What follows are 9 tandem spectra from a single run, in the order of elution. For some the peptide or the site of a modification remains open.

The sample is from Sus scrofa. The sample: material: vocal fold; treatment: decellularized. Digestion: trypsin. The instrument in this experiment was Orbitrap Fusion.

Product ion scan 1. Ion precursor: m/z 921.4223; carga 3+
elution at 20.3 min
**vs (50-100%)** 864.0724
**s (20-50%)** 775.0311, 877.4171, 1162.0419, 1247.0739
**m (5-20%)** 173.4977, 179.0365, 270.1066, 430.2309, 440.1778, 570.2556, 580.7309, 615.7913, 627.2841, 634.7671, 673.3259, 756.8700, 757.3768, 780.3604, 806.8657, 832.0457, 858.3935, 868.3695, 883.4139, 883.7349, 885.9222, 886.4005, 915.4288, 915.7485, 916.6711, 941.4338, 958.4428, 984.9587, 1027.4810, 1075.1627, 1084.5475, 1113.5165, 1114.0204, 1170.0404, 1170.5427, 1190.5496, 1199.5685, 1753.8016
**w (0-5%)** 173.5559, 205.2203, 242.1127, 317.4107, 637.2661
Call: DGPP[+15.9949]GPP[+15.9949]GSSGAP[+15.9949]GSP[+15.9949]GVSGPKGDAGQPGEK [unlikely]; alternatively DGPP[+15.9949]GPP[+15.9949]GSSGAPGSP[+15.9949]GVSGP[+15.9949]KGDAGQPGEK [unlikely]
The site of the modification is ambiguous.
Neutral mass: 2761.245 Da
Explained peaks (best match): a3 at 242.1127, b3 at 270.1066, y4 at 430.2309, b5 at 440.1778, y9 at 858.3935, y29^3+ at 864.0724, y19^2+ at 877.4171, p-H2O^3+ at 915.4288, p-NH3^3+ at 915.7485, y21^2+ at 941.4338, y22^2+ at 984.9587, y25^2+ at 1113.5165, y25^2+ iso1 at 1114.0204, y26^2+ at 1162.0419, y27^2+ at 1190.5496, y28^2+ at 1247.0739, y19 at 1753.8016

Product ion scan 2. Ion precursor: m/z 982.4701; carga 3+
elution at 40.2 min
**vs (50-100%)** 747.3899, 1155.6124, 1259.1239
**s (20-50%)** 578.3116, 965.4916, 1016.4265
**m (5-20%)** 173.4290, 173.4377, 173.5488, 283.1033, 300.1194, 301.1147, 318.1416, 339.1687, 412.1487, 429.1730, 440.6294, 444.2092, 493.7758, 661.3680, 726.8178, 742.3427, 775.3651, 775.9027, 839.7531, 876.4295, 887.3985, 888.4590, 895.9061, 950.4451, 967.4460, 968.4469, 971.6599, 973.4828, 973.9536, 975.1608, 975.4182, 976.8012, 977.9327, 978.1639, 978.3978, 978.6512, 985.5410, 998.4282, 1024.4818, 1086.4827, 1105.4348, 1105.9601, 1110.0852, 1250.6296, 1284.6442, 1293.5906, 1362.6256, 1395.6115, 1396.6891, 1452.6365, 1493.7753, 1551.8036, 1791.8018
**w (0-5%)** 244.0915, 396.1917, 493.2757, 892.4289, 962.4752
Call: GDAGQP[+15.9949]GEKGSP[+15.9949]GPQGPP[+15.9949]GAP[+15.9949]GPGGISGITGAR [unlikely]
Neutral mass: 2944.388 Da
Explained peaks: b3 at 244.0915, b4-H2O at 283.1033, int. P[+15.9949]GE at 300.1194, b4 at 301.1147, int. PP[+15.9949]GA at 339.1687, b5-NH3 at 412.1487, b5 at 429.1730, y11^2+ at 493.2757, y11^2+ iso1 at 493.7758, y13^2+ at 578.3116, y7 at 661.3680, b16^2+ at 726.8178, y17^2+ at 747.3899, y18^2+ at 775.9027, b20-NH3^2+ at 887.3985, y20^2+ at 888.4590, b20^2+ at 895.9061, y22^2+ at 973.4828, p-NH3^3+ at 976.8012, y11 at 985.5410, b25^2+ at 1086.4827, y13 at 1155.6124, y28^2+ at 1259.1239, b15 at 1395.6115, b16 at 1452.6365, y17 at 1493.7753

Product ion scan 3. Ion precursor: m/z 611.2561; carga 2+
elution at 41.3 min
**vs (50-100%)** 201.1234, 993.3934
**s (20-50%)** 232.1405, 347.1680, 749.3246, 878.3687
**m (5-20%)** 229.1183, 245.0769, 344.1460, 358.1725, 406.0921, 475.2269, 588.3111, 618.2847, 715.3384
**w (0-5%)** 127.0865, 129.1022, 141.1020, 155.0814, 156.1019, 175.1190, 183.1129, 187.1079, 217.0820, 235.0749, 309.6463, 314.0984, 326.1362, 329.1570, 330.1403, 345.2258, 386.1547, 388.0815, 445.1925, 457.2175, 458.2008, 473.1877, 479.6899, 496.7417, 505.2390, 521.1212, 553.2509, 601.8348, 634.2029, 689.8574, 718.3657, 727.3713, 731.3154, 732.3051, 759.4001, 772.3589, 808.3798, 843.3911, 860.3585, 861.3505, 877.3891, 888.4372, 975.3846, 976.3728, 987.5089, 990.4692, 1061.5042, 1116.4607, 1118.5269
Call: DIDEC[+58.0055]LQN[+0.9840]GR [confident]
Precursor error: -0.2 ppm | Matched intensity: 80% | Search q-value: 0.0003 | Neutral mass: 1220.498 Da
Explained peaks: y1 at 175.1190, a2 at 201.1234, int. DE-CO at 217.0820, b2 at 229.1183, y2 at 232.1405, int. DE at 245.0769, b3-H2O at 326.1362, y3-H2O at 329.1570, y3-NH3 at 330.1403, b3 at 344.1460, y3 at 347.1680, int. DEC[+58.0055]-H2O at 388.0815, int. DEC[+58.0055] at 406.0921, a4 at 445.1925, y4-H2O at 457.2175, y4-NH3 at 458.2008, b4 at 473.1877, y4 at 475.2269, y5 at 588.3111, b5 at 634.2029, y6-NH3 at 732.3051, y6 at 749.3246, y7-H2O at 860.3585, y7 at 878.3687, y8-H2O at 975.3846, y8-NH3 at 976.3728, y8 at 993.3934

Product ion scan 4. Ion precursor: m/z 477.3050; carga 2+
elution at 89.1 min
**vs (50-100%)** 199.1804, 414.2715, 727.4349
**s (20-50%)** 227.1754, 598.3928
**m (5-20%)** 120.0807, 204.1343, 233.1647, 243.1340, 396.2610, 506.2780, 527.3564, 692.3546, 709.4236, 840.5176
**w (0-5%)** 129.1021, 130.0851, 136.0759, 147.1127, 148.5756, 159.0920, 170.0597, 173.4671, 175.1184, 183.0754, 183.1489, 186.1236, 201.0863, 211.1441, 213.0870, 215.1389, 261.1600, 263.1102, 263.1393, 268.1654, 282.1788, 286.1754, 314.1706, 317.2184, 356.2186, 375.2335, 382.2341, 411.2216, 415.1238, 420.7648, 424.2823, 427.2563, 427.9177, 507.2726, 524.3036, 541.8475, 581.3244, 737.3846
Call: LLEALPLGK [confident]
Precursor error: -0.3 ppm | Matched intensity: 84% | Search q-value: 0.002 | Protein: BPI fold-containing family A member 1 (BPIFA1, Q5XW65) | Neutral mass: 952.595 Da
Explained peaks: y1-H2O at 129.1021, y1-NH3 at 130.0851, y1 at 147.1127, int. EA-H2O at 183.0754, int. LP-CO at 183.1489, y2-H2O at 186.1236, a2 at 199.1804, int. EA at 201.0863, y2 at 204.1343, int. LP at 211.1441, int. LE-CO at 215.1389, b2 at 227.1754, int. LE at 243.1340, int. PLG at 268.1654, int. ALP at 282.1788, int. LEA at 314.1706, y3 at 317.2184, b3 at 356.2186, y4-H2O at 396.2610, int. EALP at 411.2216, y4 at 414.2715, y8^2+ at 420.7648, b4 at 427.2563, y5 at 527.3564, y6 at 598.3928, y7-H2O at 709.4236, y7 at 727.4349, y8 at 840.5176

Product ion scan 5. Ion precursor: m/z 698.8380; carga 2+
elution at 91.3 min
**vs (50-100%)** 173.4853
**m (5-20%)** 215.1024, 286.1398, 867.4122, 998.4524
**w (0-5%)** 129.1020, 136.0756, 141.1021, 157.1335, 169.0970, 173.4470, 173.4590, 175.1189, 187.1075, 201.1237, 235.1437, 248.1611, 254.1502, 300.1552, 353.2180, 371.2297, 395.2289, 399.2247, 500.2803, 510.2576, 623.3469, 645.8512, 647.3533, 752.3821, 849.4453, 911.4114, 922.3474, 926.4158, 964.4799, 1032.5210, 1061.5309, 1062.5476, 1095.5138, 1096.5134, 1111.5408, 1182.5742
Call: VDALMDEIN[+0.9840]FTK [confident]
Precursor error: +1.6 ppm | Matched intensity: 28% | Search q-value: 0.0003 | Neutral mass: 1395.661 Da
Explained peaks: y1-H2O at 129.1020, a2 at 187.1075, b2 at 215.1024, y2 at 248.1611, b3 at 286.1398, int. DAL at 300.1552, a4 at 371.2297, y3 at 395.2289, b4 at 399.2247, y4 at 510.2576, y5 at 623.3469, y6 at 752.3821, y7 at 867.4122, y8 at 998.4524, y9 at 1111.5408, y10 at 1182.5742

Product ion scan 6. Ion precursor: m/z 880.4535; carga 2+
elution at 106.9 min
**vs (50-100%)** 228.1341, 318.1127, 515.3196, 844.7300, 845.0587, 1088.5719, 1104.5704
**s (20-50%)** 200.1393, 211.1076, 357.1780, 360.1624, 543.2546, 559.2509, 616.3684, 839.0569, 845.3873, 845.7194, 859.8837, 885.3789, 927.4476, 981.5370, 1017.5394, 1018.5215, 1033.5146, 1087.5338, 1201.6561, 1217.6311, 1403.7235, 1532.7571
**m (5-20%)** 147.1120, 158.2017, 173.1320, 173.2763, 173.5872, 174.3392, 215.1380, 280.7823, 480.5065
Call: NLEW[+15.9949]IAGGTWTPSALK [likely]
Neutral mass: 1758.892 Da
Explained peaks: y1 at 147.1120, a2 at 200.1393, b2-NH3 at 211.1076, b2 at 228.1341, b3 at 357.1780, y5 at 515.3196, b4 at 559.2509, y6 at 616.3684, y10 at 1017.5394, y11 at 1088.5719, y12 at 1201.6561, y13 at 1403.7235, y14 at 1532.7571

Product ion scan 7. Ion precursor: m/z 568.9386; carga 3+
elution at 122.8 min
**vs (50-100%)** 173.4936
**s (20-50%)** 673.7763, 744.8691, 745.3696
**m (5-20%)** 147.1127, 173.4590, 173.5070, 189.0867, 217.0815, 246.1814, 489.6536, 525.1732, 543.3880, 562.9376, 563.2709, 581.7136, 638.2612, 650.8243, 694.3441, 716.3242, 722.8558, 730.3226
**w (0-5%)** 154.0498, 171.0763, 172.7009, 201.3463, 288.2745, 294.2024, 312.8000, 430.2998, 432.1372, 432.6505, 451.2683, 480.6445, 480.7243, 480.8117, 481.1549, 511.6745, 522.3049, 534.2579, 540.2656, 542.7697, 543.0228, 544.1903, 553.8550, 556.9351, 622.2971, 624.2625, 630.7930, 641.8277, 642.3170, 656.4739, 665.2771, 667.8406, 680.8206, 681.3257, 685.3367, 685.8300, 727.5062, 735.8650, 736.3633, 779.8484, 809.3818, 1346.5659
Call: SETSGSFEDALLAIVK with a calcium ion in place of two protons (+37.947 Da) (unlocalised) [probable]
Neutral mass: 1703.794 Da
Explained peaks: y1 at 147.1127, a2 at 189.0867, b2 at 217.0815, y2 at 246.1814, y4 at 430.2998, y5 at 543.3880, p-H2O^3+ at 562.9376, p-NH3^3+ at 563.2709, y12-H2O^2+ at 641.8277, y12-NH3^2+ at 642.3170, y12^2+ at 650.8243, y6 at 656.4739, y13-H2O^2+ at 685.3367, y13-NH3^2+ at 685.8300, y13^2+ at 694.3441, y7 at 727.5062, y14-H2O^2+ at 735.8650, y14-NH3^2+ at 736.3633, y14^2+ at 744.8691, y14^2+ iso1 at 745.3696, y15^2+ at 809.3818, b13 at 1346.5659

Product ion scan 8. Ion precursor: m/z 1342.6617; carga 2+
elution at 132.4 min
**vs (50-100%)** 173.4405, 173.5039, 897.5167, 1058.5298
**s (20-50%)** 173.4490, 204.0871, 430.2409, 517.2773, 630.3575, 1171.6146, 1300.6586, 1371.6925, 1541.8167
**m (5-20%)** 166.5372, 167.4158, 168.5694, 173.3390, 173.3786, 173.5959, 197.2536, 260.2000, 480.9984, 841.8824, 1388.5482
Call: ELDLGSN[+0.9840]GLGDAGIAELC[+58.0055]PGLLSPASR [likely]; alternatively ELDLGSNGLGDAGIAELC[+58.0055]PGLLSPASR selected as M+1 [unlikely]
Either deamidation, or the instrument picked a heavier isotope.
Neutral mass: 2683.309 Da
Explained peaks (best match): y4 at 430.2409, y5 at 517.2773, y6 at 630.3575, y9 at 897.5167, y10 at 1058.5298, y11 at 1171.6146, y12 at 1300.6586, y13 at 1371.6925

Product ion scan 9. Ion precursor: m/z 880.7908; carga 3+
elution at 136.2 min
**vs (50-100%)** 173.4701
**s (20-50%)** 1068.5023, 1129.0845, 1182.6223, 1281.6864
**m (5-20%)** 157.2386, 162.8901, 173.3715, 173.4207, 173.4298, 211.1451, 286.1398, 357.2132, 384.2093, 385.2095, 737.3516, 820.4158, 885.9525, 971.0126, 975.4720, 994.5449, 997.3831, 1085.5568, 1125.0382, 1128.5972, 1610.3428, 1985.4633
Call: N[+0.9840]GLVSDLGIFDQVVSTGGGGHVELLR [probable]
Precursor error: -1.9 ppm | Matched intensity: 30% | Neutral mass: 2639.351 Da
Explained peaks: b3 at 286.1398, a4 at 357.2132, b4 at 385.2095, y17^2+ at 885.9525, y19^2+ at 971.0126, y10 at 994.5449, y22^2+ at 1128.5972, y12 at 1182.6223, y13 at 1281.6864